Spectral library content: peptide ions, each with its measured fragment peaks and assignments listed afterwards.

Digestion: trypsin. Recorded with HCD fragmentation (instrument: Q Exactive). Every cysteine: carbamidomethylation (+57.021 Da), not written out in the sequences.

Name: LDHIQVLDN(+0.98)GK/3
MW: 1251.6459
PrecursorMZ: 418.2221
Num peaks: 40
110.0713 29 H immonium
120.0809 22
129.1022 48 y1-H2O
130.0860 20 y1-NH3
147.1125 25 y1
159.1124 10
175.1190 28
183.1128 8
185.1644 9
186.1236 11 y2-H2O
201.1221 8 a2
204.1340 100 y2
207.6764 8
209.1026 8
243.8556 9
248.6464 18
251.1495 7 int. HI
253.0925 38 int. DH
290.1648 11
301.1495 16 y3-H2O
304.1643 14 b5^2
319.1606 79 y3
348.1628 7 b3-H2O
366.1765 76 b3
383.2046 8
400.9818 9
416.1791 19 y4-H2O
434.1857 54 y4
451.2652 8 a4
479.2595 27 b4
494.2343 19 int. DHIQ
496.2857 8
547.2687 25 y5
593.3015 8
607.3172 46 b5
646.3345 8 y6
657.3482 19
689.3577 9 b6-NH3
706.3814 18 b6
721.3414 14
P(correct): 99%

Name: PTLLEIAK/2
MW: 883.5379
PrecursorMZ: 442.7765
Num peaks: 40
120.0813 10
126.0915 10
129.1024 52 y1-H2O
130.0862 39 y1-NH3
147.1127 57 y1
158.0922 12
167.0552 14
171.1124 100 a2
175.1188 28
181.0967 49 b2-H2O
187.1440 21 int. TL-CO
199.1075 63 b2
199.1807 15 int. LL-CO
200.1394 15 y2-H2O
215.1383 38 int. TL
218.1494 62 y2
227.1752 27 int. LL
239.0940 34
243.1339 43 int. LE
244.0927 14
294.1804 25 b3-H2O
299.0600 9
301.9054 8
312.1910 22 b3
328.2243 17 int. TLL
331.2332 53 y3
356.2169 64 int. LLE
389.2490 10
425.2741 9 b4
427.2545 12 int. LEIA
429.2701 9
439.2540 11
457.2637 49 int. TLLE
460.2745 31 y4
467.2496 10
518.2916 12
554.3164 26 b5
573.3611 47 y5
686.4437 62 y6
787.4899 98 y7
P(correct): 99%

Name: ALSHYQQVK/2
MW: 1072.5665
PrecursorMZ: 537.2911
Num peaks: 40
110.0713 22 H immonium
129.1021 28 y1-H2O
130.0863 23 y1-NH3
136.0754 10 Y immonium
147.1126 36 y1
149.0446 16
157.1333 58 a2
167.0551 33
168.0552 12
185.1279 23 b2
223.0620 7
225.0977 22 int. SH
239.0926 9
246.1810 9 y2
281.0502 10
299.0610 100
301.0585 25
344.9751 9
345.9755 13
357.2104 7 y3-NH3
359.0265 8
360.0276 15
388.1608 8 int. SHY
401.7132 28 y6^2
409.2182 7 b4
415.0367 12
416.0362 39
417.0335 12
420.1866 8 int. YQQ
445.2285 24 y7^2
502.3000 9 y4
516.2207 8 int. SHYQ
529.2379 8
644.2756 13
665.3610 34 y5
700.3367 11 b6
743.3481 7
802.4175 9 y6
828.3944 13 b7
889.4506 21 y7
P(correct): 99%